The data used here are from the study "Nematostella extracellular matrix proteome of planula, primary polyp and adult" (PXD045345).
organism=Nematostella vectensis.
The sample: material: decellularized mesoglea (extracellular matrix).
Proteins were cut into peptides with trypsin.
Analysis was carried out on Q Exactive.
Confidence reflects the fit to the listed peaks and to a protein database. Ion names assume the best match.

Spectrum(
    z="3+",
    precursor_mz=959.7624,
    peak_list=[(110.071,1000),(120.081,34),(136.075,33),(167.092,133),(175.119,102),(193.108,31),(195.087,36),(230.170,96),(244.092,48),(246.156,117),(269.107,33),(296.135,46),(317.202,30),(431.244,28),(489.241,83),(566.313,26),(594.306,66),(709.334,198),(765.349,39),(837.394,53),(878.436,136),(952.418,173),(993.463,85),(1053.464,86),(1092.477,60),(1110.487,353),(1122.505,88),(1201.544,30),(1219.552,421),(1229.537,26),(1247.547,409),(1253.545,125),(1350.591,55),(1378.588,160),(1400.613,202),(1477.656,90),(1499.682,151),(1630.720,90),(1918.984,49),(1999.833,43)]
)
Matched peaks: 110.07 Imm-H, 120.08 Imm-F, 136.08 Imm-Y, 167.09 int. GH-CO, 175.12 y1, 195.09 int. GH, 230.17 cleaved tag, 244.09 int. DQ, 246.16 y2, 269.11 int. HM, 296.14 int. TGH, 317.20 b1, 431.24 b3, 489.24 y4, 566.31 a4, 594.31 b4, 709.33 b5, 765.35 y6, 837.39 b6, 878.44 y7, 952.42 b7, 993.46 y8, 1053.46 b8, 1092.48 b9-H2O, 1110.49 b9, 1122.51 y9, 1219.55 a10, 1229.54 b10-H2O, 1247.55 b10, 1253.55 y10, 1350.59 a11, 1378.59 b11, 1400.61 y11, 1477.66 b12, 1499.68 y12, 1630.72 y13, 1999.83 b16
Best candidate: (tmt)-SGGYDQDTGHMVFMEDLFENEAR [0.99]
Modified residues: a TMT 6/10/11-plex tag on the N-terminus
Calculated monoisotopic mass: 2876.2584 Da
Precursor error: +2.4 ppm
Share of listed intensity explained: 98%
Bonds covered: 19 of 22
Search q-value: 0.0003
Protein: C2 domain-containing protein (NEMVEDRAFT_v1g50027, A7SHC4)
Location: 706-728
Protein's organism: Nematostella vectensis
Stretches of unproven order: F18-E19, N20-E21